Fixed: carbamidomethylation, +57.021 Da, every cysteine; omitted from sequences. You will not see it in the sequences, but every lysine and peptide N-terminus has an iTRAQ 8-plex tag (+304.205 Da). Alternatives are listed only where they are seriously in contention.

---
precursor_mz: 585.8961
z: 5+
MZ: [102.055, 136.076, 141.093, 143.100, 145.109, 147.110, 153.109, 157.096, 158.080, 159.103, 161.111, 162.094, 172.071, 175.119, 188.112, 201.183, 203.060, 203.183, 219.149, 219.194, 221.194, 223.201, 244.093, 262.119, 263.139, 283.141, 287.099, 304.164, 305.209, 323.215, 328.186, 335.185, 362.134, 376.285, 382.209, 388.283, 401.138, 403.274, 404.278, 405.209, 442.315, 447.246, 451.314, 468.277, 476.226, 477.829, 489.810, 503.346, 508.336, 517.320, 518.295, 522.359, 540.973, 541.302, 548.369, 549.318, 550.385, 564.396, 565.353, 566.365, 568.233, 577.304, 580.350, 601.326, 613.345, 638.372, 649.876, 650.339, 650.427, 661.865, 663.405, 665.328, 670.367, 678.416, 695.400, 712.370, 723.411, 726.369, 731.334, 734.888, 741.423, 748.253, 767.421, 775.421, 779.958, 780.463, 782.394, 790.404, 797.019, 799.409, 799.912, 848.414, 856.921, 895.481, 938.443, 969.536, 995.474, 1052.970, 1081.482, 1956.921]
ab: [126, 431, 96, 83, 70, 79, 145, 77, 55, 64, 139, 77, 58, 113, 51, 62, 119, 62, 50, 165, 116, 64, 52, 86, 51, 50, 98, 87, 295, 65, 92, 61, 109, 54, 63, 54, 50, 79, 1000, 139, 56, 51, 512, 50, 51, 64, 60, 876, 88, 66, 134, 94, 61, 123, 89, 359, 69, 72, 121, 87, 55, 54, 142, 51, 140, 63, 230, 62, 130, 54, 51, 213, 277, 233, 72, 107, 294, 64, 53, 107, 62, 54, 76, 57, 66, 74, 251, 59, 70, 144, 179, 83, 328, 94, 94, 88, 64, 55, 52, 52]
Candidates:
1. VVFNGDNYDEENQKM[Oxidation]LTER | 0.99
Modifications: oxidation on M15; Calculated mass: 2924.4436 Da; Cleavages seen: 17 of 18; Organism: Phaeodactylum tricornutum; Precursor neutral mass: 2924.444 Da; Stretches of unproven order: G5-D6
Marked peaks:
102.055	immonium E
136.076	immonium Y
172.071	internal-NG
175.119	y1
244.093	internal-EN
262.119	internal-FN
287.099	internal-NGD
304.164	y2
305.209	intact tag
376.285	a1
401.138	internal-NGDN
404.278	b1
405.209	y3
447.246	y8^3
503.346	b2
517.320	y6-64^2
518.295	y4
549.318	y6^2
601.326	y5-64
613.345	y7^2
638.372	y8-64^2
650.427	b3
661.865	y8-17^2
665.328	y5
670.367	y8^2
726.369	y9-17^2
734.888	y9^2
790.404	y10-18^2
799.409	y10^2
799.912	y10^2 13C
848.414	y11-17^2
856.921	y11^2
938.443	y12^2
995.474	y13^2
1081.482	y15^2

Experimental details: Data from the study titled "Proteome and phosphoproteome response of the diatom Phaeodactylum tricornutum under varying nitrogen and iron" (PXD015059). Sample organism: Phaeodactylum tricornutum. Sample conditions: material: cells. Enzymatic digestion was performed using trypsin. Run on LTQ Orbitrap Velos.